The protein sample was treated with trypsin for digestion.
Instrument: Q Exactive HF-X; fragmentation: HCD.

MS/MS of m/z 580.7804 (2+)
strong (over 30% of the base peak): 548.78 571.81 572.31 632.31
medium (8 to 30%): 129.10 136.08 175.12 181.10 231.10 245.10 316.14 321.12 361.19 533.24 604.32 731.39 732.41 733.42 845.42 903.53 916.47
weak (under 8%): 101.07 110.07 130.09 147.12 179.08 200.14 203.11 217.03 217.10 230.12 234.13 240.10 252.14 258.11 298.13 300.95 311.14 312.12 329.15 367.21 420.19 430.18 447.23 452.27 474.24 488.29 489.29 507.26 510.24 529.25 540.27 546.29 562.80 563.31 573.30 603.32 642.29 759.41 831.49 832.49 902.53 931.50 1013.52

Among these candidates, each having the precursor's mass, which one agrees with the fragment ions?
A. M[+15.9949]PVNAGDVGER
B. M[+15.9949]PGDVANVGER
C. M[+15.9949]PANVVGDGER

Candidate C: M[+15.9949]PANVVGDGER. Looking at matched b and y ions, we get 8 for A, 6 for B and 12 for C.

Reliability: very high, 99%
What each peak is:
mz,ion
632.31,y6
548.78,parent-CH4SO^2
533.24,y5
845.42,y8
361.19,y3
175.12,y1
731.39,y7
245.10,b2
916.47,y9
181.10,b2-CH4SO
316.14,b3
1013.52,y10
329.15,VGDG internal
430.18,b4
217.10,a2
529.25,b5
507.26,y10^2
252.14,b3-CH4SO
298.13,b3-H2O